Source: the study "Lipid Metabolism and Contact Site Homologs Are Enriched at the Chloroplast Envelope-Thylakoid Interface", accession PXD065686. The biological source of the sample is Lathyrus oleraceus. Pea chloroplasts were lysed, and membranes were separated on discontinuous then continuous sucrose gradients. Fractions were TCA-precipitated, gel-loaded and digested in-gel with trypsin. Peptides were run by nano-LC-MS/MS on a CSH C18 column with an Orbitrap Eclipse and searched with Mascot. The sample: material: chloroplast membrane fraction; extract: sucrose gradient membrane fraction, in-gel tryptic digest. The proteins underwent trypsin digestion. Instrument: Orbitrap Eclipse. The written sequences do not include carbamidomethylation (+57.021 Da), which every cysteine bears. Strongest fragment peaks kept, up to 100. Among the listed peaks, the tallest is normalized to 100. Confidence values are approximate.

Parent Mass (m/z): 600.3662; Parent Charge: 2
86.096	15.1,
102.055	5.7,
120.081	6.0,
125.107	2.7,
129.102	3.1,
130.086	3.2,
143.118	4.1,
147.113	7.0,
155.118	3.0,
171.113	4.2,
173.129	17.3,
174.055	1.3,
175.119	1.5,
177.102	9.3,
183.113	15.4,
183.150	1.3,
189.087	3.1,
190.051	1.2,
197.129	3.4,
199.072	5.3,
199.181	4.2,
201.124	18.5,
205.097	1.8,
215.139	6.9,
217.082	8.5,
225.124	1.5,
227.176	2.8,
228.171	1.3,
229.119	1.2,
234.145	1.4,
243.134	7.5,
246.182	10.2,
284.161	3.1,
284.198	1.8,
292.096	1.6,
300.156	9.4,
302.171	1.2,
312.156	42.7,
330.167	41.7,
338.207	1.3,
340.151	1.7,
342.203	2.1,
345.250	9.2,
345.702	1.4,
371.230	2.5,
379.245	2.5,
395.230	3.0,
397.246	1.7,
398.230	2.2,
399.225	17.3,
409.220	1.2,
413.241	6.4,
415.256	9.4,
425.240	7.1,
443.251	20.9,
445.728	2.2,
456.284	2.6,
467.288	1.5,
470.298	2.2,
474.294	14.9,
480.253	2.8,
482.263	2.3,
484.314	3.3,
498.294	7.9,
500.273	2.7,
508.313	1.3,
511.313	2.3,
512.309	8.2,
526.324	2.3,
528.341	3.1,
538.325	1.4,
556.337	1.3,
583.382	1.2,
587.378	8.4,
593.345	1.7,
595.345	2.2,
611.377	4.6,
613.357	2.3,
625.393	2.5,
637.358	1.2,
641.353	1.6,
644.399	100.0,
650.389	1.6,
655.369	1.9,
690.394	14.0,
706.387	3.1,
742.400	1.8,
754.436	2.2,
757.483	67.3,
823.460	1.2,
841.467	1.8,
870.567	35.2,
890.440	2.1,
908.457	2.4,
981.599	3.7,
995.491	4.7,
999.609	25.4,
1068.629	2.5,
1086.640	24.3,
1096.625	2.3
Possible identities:
#1 LSELIGIEVVK: 0.99
Modified residues: none
Elemental formula: C55H98N12O17
Theoretical neutral mass: 1198.7173 Da
Mass error: +0.5 ppm
Bond coverage: 10 of 10
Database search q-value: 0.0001
Species: Pisum sativum
Residues the ladder does not order: none
Interpreted peaks:
86.096 Imm-L/I
102.055 Imm-E
129.102 y(1)-H2O
130.086 y(1)-NH3
143.118 internal-IG-CO
147.113 y(1)
171.113 internal-IG
173.129 a(2)
183.113 b(2)-H2O
189.087 internal-SE-CO
199.072 internal-SE-H2O
199.181 internal-LI-CO
201.124 b(2)
215.139 internal-EL-CO
217.082 internal-SE
225.124 internal-EL-H2O
227.176 internal-LI
228.171 y(2)-H2O
229.119 internal-EV
243.134 internal-EL
246.182 y(2)
284.198 internal-LIG
300.156 internal-GIE
302.171 a(3)
312.156 b(3)-H2O
330.167 b(3)
342.203 internal-IEV
345.250 y(3)
379.245 y(7)^2+
399.225 internal-GIEV
413.241 internal-ELIG
415.256 a(4)
425.240 b(4)-H2O
443.251 b(4)
456.284 y(4)-H2O
474.294 y(4)
528.341 a(5)
538.325 b(5)-H2O
556.337 b(5)
587.378 y(5)
595.345 b(6)-H2O
613.357 b(6)
644.399 y(6)
757.483 y(7)
870.567 y(8)
981.599 y(9)-H2O
999.609 y(9)
1068.629 y(10)-H2O
1086.640 y(10)